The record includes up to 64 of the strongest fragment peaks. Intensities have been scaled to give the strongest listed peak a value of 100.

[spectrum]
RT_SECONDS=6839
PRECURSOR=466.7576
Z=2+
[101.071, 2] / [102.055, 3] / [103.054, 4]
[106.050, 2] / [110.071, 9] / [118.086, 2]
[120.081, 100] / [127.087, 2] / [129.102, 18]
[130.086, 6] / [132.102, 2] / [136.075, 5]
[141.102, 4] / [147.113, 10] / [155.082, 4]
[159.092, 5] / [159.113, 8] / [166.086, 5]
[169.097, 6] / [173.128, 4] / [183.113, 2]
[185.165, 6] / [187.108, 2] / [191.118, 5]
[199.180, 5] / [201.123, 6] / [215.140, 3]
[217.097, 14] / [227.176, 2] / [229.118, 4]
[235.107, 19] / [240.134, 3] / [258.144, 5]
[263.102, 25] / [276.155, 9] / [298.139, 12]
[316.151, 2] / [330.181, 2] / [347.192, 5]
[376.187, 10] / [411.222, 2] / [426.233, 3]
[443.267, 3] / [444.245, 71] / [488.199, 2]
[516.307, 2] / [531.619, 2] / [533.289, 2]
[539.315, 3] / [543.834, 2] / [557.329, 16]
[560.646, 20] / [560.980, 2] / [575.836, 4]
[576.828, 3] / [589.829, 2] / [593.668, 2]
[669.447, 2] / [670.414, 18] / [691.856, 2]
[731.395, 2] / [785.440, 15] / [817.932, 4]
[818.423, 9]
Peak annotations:
- 102.055: imm. E
- 120.081: imm. F
- 129.102: y1-H2O
- 130.086: y1-NH3
- 141.102: int. PA-CO
- 147.113: y1
- 169.097: int. PA
- 199.180: int. LL-CO
- 201.123: int. DL-CO
- 227.176: int. LL
- 229.118: int. DL
- 235.107: a2
- 258.144: y2-H2O
- 263.102: b2
- 276.155: y2
- 298.139: int. PAE
- 347.192: y3
- 376.187: b3
- 411.222: int. LPAE
- 426.233: y4-H2O
- 444.245: y4
- 539.315: y5-H2O
- 557.329: y5
- 670.414: y6
- 785.440: y7
Likeliest peptide: FDLLPAEK
P(correct): 0.99
Mods: none
Molecular formula: C44H69N9O13
Calculated monoisotopic mass: 931.5015 Da
Mass error: -0.9 ppm
Bond coverage: 7 of 7
Protein match: Ribosome-releasing factor 2, mitochondrial (GFM2, Q969S9)
Protein positions: 303-310
Measured neutral mass: 931.501 Da
Order not fixed by the main ion series: none

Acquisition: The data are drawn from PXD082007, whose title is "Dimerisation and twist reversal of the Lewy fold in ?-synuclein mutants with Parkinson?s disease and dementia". Derived from Homo sapiens. Recorded for this sample: material: brain; extract: sarkosyl-insoluble fraction; method: label-free LC-MS/MS, Q Exactive Plus. Digestion of the proteins employed trypsin. Fragment ions were generated by HCD.